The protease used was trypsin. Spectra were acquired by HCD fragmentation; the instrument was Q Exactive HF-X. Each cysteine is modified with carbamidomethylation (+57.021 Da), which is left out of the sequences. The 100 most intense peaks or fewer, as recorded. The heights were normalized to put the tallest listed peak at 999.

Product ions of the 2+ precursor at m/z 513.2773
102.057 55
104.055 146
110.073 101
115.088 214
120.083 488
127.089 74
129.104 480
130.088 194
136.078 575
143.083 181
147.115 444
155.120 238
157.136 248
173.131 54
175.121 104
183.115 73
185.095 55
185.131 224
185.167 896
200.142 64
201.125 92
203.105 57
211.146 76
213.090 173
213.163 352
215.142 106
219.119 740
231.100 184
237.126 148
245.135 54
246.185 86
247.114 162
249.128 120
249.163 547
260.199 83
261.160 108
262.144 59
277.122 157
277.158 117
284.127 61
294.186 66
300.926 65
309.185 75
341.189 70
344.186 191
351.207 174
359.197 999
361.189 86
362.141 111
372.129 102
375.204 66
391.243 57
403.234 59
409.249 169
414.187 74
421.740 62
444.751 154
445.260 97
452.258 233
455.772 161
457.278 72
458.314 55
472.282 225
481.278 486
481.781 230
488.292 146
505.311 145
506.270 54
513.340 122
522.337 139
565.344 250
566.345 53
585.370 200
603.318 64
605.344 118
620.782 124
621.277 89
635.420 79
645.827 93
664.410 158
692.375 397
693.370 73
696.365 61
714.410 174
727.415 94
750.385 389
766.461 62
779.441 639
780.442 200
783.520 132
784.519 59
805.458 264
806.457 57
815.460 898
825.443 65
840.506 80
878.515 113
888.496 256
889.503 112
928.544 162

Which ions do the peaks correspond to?
y1 +K (147.115), y2 +F (294.186), y3 +G (351.207), y4 +T (452.258), y5 +L (565.344), y6 +V (664.410), y7 +D (779.441), y8 +V (878.515), b2 +M[+15.9949]V (247.114), b3 +D (362.141), y1-H2O (129.104), y1-NH3 (130.088), y2-NH3 (277.158), b2-CH4SO (183.115), a2 (219.119), precursor-CH4SO++ (481.278), Imm-M (104.055), Imm-F (120.083), precursor-CH4SO++ iso1 (481.781), y5 iso1 (566.345), y7 iso1 (780.442)

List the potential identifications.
{"M[+15.9949]VDVLTGFK": "confident"}

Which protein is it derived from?
Phosphoglucomutase (RAK27_08770, A0AAW9K4Y3, Carnobacterium maltaromaticum), residues 375 to 383.

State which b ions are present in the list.
b2 and b3.

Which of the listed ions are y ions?
y1, y2, y3, y4, y5, y6, y7 and y8.